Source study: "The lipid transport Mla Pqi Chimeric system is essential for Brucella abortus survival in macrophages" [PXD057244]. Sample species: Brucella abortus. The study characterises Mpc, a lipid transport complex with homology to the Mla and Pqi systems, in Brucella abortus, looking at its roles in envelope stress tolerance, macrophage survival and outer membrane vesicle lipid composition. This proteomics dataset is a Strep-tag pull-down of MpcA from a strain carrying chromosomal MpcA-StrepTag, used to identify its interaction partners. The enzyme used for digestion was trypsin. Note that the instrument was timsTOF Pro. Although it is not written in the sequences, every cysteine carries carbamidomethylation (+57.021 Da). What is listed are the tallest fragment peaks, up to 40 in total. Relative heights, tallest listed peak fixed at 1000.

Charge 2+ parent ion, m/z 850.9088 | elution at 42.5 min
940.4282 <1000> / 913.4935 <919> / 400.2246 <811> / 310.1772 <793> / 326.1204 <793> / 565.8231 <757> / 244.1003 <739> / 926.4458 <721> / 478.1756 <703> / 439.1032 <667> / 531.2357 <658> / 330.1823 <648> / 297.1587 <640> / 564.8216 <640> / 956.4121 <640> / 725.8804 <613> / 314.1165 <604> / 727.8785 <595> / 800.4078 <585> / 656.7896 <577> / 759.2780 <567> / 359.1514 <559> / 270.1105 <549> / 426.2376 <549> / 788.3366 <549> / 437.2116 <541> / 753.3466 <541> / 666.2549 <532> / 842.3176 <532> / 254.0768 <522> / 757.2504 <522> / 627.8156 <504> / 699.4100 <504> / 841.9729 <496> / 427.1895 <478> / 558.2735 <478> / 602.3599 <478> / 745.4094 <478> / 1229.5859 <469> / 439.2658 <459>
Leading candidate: ADATLNDSLSYLDFR (90%)
Modifications: none
Elemental formula: C74H113N19O27
Calculated mass: 1699.8053 Da
Precursor mass error: -1.3 ppm
Matched intensity: 17%
Backbone bonds with an ion: 6 of 14
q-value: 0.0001
Source protein: FliY, amino acid ABC transporter, periplasmic amino acid-binding protein (fliY, Q578H0)
Precursor neutral mass: 1699.803 Da
Fragment assignments: [(359.1514, "b4"), (437.2116, "y3"), (558.2735, "y9(2+)"), (788.3366, "b8"), (800.4078, "y6"), (913.4935, "y7"), (1229.5859, "y10")]